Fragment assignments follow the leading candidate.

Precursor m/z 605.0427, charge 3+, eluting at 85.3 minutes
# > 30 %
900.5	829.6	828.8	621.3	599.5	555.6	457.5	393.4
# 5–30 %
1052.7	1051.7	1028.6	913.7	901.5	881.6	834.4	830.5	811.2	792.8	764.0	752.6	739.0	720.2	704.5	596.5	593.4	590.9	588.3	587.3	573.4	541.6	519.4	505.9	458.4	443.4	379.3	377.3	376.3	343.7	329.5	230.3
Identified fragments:
573.4: y5
704.5: y6
900.5: y8
1028.6: y9
393.4: b3^2
913.7: b4
457.5: b4^2
555.6: b6^2
621.3: b7^2
720.2: b9^2
811.2: b11-H2O^2
343.7: b2^2 or y6-H2O^2
505.9: b5^2 or y9-H2O^2
599.5: parent-H2O^3
901.5: y8 13C
Candidate sequences:
1. [+229.1629]-K[+229.1629]VVQPVMPTSLR (prob. 99%)
Modified residues: a TMT 6/10/11-plex tag on the N-terminus and a TMT 6/10/11-plex tag on K1
Calculated mass: 1812.1061 Da
Mass error: +0.1 ppm
Explained intensity: 52%
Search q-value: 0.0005
Protein: Disks large-associated protein 5 (DLGAP5, Q15398)
Protein positions: 193-204
Neutral mass: 1812.106 Da
Order not fixed by the main ion series: K1-V3, P5-V6, P8-T9, S10-R12

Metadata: The biological material was derived from Homo sapiens. Proteins were cut into peptides with trypsin. Fragmentation: CID; instrument: Orbitrap Fusion Lumos. Fragment tolerance: 0.5 m/z.